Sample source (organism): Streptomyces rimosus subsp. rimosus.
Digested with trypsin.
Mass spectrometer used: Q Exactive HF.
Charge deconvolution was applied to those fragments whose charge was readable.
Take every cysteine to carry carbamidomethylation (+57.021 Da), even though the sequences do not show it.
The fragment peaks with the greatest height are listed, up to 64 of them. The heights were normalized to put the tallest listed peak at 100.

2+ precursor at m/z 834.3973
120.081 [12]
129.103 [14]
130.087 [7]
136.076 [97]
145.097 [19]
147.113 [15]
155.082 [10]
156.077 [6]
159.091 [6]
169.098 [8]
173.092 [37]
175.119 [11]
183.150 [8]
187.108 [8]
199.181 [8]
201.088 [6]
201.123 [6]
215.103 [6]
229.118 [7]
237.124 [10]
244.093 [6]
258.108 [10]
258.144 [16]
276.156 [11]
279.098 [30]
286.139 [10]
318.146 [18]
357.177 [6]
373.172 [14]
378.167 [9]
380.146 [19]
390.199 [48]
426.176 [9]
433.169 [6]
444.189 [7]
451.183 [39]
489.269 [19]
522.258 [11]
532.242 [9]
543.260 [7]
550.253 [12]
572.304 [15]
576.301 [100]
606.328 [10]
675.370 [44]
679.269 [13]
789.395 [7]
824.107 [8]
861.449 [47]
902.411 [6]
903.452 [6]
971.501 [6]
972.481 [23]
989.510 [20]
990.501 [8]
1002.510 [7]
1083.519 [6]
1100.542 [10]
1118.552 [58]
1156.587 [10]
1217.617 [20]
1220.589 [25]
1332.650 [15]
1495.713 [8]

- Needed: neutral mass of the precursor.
  1666.780 Da, from (m/z − 1.00728) × 2.

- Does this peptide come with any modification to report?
  No.

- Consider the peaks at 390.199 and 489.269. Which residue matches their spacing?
  Taking the difference yields 99.070, in agreement with valine (V), residue mass 99.068.

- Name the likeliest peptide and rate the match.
  ATYDVEQWVSVNEK
Match confidence: 0.99

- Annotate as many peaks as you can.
  129.103 y1-H2O, 130.087 y1-NH3, 136.076 Imm-Y, 145.097 a2, 147.113 y1, 155.082 b2-H2O, 159.091 Imm-W, 169.098 internal-VS-H2O, 173.092 b2, 187.108 internal-VS, 201.123 internal-VE-CO, 215.103 internal-DV, 229.118 internal-VE, 244.093 internal-NE, 258.108 internal-EQ, 258.144 y2-H2O, 276.156 y2, 279.098 internal-YD, 318.146 b3-H2O, 357.177 internal-VEQ, 373.172 y3-NH3, 378.167 internal-YDV, 380.146 internal-TYD, 390.199 y3, 426.176 internal-EQW-H2O, 433.169 b4-H2O, 444.189 internal-EQW, 451.183 b4, 489.269 y4, 522.258 a5, 532.242 b5-H2O, 543.260 internal-VEQW, 550.253 b5, 576.301 y5, 675.370 y6, 861.449 y7, 971.501 y8-H2O, 972.481 y8-NH3, 989.510 y8, 1100.542 y9-H2O, 1118.552 y9, 1217.617 y10, 1332.650 y11, 1495.713 y12

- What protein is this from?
  DNRLRE domain-containing protein (SRIMR7_09420, A0ABY3YWF2), residues 55 to 68.